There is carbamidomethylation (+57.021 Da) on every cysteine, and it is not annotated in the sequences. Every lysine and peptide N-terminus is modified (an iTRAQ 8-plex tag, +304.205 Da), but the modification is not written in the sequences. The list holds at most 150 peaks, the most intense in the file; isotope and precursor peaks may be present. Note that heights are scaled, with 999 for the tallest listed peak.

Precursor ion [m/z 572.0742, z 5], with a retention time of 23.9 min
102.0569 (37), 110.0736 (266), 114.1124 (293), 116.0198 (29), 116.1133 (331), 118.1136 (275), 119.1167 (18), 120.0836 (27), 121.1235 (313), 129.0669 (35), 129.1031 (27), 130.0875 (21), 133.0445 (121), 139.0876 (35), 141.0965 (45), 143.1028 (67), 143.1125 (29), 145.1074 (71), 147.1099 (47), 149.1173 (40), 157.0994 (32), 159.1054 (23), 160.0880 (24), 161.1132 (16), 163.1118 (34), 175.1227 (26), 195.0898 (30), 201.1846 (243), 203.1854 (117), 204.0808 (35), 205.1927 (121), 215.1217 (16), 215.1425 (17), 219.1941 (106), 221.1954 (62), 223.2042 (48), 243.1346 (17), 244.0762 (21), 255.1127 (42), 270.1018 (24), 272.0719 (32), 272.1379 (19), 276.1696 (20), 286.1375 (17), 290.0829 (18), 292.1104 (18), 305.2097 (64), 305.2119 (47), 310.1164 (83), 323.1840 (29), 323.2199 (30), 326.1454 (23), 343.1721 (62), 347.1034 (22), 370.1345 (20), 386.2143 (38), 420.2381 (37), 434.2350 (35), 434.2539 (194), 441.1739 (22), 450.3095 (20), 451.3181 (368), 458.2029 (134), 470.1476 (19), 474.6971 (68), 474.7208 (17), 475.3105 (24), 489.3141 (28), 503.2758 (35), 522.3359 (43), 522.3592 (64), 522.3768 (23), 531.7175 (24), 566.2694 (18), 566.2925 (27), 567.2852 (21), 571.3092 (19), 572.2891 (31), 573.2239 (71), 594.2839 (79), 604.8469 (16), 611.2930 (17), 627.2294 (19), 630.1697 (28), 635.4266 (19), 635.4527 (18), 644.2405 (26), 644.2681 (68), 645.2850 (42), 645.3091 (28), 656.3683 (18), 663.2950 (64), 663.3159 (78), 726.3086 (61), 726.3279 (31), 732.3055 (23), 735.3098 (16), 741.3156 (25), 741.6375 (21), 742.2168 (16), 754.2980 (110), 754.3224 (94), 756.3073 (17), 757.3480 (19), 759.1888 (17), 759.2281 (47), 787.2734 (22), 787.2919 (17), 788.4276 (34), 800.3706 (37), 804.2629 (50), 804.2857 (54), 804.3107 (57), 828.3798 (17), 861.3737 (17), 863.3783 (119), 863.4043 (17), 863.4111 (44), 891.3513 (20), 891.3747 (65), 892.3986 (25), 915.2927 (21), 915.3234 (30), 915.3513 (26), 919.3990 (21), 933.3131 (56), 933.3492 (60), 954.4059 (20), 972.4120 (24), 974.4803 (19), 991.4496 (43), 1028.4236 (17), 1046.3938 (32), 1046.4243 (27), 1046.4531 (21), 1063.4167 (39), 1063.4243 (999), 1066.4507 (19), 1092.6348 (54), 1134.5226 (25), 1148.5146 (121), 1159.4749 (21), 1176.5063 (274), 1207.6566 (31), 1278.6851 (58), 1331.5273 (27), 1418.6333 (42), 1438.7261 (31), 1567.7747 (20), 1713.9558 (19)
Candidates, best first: {"ECCHGDLLECADDRADLAK": "firm"}
Mods: only the fixed ones | Theoretical neutral mass: 2855.3462 Da | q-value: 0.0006 | Measured neutral mass: 2855.335 Da | Residues whose order the peaks leave open: R14-D16
Fragment assignments:
- 451.3181: y1 +K
- 522.3592: y2 +A
- 635.4266: y3 +L
- 489.3141: y6^2 +RAD
- 1092.6348: y7 +D
- 1207.6566: y8 +D
- 1278.6851: y9 +A
- 1438.7261: y10 +C
- 1567.7747: y11 +E
- 434.2539: b1 +E
- 594.2839: b2 +C
- 754.3224: b3 +C
- 891.3747: b4 +H
- 474.6971: b5^2 +G
- 1063.4243: b6 +D
- 1176.5063: b7 +L
- 645.3091: b8^2 +L
- 1418.6333: b9 +E
- 741.3156: b16^3
- 974.4803: y15-H2O^2
- 1159.4749: b17-NH3^2
- 566.2925: a2
- 726.3279: a3
- 863.3783: a4
- 1148.5146: a7
- 195.0898: int. HG
- 243.1346: int. LE
- 272.0719: int. EC-H2O
- 272.1379: int. DR
- 286.1375: int. GDL
- 290.0829: int. EC
- 310.1164: int. HGD
- 343.1721: int. DRA
- 347.1034: int. CAD
- 458.2029: int. ADDR
- 470.1476: int. CHGD
- 110.0736: immonium H
- 133.0445: immonium C(cam)
- 305.2119: intact tag
- 114.1124: tag reporter
- 116.1133: tag reporter
- 118.1136: tag reporter
- 119.1167: tag reporter

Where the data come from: Organism: Felis catus. Conditions of this sample: time: 7 days post-infection. Cleaved with trypsin. Data were collected on TripleTOF 5600.